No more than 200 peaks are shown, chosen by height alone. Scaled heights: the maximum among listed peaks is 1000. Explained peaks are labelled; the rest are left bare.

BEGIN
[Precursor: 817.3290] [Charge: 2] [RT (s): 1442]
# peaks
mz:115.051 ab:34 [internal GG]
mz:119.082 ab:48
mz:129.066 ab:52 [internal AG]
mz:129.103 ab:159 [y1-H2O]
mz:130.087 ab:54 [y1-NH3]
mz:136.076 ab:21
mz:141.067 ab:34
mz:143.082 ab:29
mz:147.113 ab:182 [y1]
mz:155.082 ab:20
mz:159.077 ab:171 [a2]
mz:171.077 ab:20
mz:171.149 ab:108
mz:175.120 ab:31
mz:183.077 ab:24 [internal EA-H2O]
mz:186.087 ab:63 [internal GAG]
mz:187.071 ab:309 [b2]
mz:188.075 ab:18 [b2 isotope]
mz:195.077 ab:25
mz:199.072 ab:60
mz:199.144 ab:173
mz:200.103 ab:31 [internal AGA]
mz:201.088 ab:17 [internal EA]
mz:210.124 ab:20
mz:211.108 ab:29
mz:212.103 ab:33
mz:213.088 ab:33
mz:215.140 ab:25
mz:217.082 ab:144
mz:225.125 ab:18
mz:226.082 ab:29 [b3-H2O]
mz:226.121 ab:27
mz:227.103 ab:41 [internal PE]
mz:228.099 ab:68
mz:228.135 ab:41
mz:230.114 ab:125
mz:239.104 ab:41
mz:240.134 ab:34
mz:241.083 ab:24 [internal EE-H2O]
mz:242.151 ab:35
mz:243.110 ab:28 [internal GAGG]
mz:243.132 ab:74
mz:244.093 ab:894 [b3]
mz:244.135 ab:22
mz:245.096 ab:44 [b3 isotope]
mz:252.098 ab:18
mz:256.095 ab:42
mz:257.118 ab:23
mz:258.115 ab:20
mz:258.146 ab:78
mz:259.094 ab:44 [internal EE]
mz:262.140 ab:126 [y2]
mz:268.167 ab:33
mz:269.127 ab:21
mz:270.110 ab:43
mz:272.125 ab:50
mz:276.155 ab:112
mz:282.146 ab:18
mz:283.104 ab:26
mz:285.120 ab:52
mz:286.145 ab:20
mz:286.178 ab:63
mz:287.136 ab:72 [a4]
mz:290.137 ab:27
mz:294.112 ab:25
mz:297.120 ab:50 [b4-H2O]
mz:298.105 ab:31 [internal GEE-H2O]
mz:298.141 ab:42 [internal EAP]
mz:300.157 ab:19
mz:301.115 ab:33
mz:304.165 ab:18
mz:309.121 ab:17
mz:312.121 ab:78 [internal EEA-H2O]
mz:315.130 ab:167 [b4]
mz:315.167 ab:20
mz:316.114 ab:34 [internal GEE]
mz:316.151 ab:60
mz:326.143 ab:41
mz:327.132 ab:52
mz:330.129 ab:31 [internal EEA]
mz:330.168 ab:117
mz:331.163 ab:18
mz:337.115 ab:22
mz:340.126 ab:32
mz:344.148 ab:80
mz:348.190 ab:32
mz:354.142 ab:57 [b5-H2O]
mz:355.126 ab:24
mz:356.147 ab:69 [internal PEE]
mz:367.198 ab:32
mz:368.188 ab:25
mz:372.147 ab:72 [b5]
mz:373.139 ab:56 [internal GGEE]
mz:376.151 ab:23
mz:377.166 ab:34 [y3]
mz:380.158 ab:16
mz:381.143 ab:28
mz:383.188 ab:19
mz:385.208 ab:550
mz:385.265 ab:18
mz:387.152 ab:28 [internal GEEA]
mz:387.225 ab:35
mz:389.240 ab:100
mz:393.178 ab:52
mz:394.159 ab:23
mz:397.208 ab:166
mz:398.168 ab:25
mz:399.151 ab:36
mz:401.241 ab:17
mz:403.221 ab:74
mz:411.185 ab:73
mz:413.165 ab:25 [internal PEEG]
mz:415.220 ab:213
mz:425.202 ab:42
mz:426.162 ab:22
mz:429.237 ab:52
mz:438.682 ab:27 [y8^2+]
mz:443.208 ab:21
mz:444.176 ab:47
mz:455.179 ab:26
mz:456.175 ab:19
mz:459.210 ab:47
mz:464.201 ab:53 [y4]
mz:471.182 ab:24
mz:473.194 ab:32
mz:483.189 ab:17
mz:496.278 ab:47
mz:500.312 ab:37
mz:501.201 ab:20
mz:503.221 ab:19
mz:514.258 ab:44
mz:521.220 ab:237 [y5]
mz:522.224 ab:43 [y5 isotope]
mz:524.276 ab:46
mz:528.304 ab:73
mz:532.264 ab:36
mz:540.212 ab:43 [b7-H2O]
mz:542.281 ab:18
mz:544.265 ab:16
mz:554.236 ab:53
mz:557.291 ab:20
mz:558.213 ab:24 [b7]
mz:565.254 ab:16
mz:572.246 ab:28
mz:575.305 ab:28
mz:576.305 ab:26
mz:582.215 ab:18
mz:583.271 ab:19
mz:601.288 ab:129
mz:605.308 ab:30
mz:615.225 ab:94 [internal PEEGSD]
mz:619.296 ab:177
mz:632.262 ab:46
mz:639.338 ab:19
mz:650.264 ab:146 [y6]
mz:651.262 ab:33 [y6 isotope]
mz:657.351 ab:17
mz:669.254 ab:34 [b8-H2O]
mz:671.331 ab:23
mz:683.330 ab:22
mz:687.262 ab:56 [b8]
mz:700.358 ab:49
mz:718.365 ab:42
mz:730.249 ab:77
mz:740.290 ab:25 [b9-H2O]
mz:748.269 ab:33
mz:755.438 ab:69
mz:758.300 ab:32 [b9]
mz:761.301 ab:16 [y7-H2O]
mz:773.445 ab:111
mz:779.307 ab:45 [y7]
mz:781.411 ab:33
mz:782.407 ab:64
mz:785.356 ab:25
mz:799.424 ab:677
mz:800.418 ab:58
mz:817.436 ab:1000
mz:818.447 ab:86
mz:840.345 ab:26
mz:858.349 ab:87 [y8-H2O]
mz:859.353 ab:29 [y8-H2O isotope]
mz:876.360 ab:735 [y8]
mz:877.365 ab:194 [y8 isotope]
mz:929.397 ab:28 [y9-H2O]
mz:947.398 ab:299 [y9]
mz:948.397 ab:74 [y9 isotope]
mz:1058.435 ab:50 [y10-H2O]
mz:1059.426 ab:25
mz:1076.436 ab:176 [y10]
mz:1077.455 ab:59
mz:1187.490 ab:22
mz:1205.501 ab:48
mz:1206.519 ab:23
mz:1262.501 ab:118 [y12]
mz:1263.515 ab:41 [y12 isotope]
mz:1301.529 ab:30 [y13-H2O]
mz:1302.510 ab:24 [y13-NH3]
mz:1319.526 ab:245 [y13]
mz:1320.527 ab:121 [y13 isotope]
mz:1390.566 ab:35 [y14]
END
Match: DAGAGGEEAPEEGSDDK 99%
Precursor mass error: +2.9 ppm
Bond coverage: 14 of 16
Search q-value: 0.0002
Source protein: Heat shock 70 kDa protein C (hsp-3, P27420)
Order not fixed by the main ion series: D1-A2, G6-E7

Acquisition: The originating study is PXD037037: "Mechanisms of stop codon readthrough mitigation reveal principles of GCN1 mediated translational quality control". Species listed for the study: Caenorhabditis elegans and Homo sapiens. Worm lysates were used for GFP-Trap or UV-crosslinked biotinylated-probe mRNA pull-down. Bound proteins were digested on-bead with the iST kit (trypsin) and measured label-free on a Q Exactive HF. The peptides come from proteins digested with trypsin. Instrument = Q Exactive HF; fragmentation = HCD.